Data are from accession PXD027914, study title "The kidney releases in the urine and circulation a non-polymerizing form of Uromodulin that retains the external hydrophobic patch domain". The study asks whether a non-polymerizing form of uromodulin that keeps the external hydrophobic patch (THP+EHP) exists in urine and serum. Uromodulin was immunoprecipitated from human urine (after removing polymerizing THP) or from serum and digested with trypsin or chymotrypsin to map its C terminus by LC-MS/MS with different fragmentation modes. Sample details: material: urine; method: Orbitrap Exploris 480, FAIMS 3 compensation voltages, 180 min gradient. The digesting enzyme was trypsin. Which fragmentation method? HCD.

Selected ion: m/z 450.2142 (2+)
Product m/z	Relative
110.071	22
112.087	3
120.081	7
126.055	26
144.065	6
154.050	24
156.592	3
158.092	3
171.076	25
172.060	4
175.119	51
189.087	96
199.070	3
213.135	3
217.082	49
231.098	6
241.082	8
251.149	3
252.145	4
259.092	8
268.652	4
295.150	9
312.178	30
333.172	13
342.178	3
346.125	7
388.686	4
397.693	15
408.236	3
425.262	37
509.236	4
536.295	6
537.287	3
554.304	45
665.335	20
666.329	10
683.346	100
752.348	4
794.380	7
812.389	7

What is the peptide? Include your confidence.
  SEEELHR: 99%

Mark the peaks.
y5 = 683.346 | a2 = 189.087 | y1 = 175.119 | b2 = 217.082 | y4 = 554.304 | y3 = 425.262 | y2 = 312.178 | imm(H) = 110.071 | y5-H2O = 665.335 | y6-H2O 2+ = 397.693 | y5-H2O 2+ = 333.172 | y2-NH3 = 295.150 | internal EE-H2O = 241.082 | internal EE = 259.092 | y6 = 812.389 | b3 = 346.125 | y6-H2O = 794.380 | y4-H2O = 536.295 | internal EE-CO = 231.098 | y4-H2O 2+ = 268.652 | internal EELH = 509.236 | y3-NH3 = 408.236 | b2-H2O = 199.070 | y5 2+ = 342.178 | y1-NH3 = 158.092 | internal LH = 251.149 | imm(R-NH3) = 112.087

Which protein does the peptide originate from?
Membrane-spanning 4-domains subfamily A member 14 (MS4A14, Q96JA4), residues 473 to 479.